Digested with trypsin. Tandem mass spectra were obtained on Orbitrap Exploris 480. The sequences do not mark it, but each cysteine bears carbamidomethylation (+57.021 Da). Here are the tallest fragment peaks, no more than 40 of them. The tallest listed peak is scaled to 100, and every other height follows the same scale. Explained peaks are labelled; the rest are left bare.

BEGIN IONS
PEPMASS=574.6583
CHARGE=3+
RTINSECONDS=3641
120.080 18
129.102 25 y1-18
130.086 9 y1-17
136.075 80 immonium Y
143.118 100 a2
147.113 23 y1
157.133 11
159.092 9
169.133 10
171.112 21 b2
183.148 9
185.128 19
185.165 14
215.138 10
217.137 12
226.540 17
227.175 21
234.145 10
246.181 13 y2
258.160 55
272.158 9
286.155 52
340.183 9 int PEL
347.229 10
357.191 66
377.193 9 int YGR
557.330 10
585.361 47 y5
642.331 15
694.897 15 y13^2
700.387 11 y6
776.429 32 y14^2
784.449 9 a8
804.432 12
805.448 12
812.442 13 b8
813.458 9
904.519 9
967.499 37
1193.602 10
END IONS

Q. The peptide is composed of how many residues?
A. Its length is 16 residues.

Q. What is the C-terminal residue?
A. Lysine (K).

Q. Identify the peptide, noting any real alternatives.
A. GLYGRPPAPIDPELVK - 99%

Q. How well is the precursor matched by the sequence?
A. Calc. m/z 574.6577, error +1.1 ppm.

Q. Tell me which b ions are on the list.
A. b2 and b8.

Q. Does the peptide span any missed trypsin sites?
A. No missed sites.